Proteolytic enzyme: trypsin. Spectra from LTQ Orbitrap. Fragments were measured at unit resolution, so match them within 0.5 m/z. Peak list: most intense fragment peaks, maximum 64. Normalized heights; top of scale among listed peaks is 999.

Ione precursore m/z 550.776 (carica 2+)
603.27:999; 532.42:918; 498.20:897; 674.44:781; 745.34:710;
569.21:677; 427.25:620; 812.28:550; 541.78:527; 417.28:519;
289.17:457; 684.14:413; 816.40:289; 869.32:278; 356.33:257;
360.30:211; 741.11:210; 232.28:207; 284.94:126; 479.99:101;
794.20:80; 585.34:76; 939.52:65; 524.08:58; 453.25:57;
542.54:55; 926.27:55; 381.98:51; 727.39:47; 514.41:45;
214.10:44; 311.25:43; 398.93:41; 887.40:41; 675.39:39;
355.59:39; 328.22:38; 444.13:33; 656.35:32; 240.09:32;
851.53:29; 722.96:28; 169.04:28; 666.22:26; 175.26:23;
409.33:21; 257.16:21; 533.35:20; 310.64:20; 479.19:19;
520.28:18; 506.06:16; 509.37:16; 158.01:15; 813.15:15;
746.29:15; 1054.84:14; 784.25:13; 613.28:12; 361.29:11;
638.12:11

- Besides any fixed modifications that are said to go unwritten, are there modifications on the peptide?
  The answer is no.

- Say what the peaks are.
  y1 175.26; y2 232.28; a4 257.16; b4 284.94; y3 289.17; a5 328.22; b5 356.33; y4 360.30; y4 isotope 361.29; b6-H2O 409.33; y5 417.28; b6 427.25; y11(2+) 444.13; y12(2+) 479.99; b7 498.20; y6 532.42; y6 isotope 533.35; precursor-H2O(2+) 541.78; b8 569.21; y7-H2O 585.34; y7 603.27; b9-H2O 666.22; y8 674.44; y8 isotope 675.39; b9 684.14; y9-H2O 727.39; b10 741.11; y9 745.34; y9 isotope 746.29; b11-H2O 794.20; b11 812.28; b11 isotope 813.15; y10 816.40; b12-H2O 851.53; b12 869.32; y11 887.40; b13 926.27

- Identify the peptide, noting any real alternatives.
  AAAAAAAADGAGGR (confident, 99%)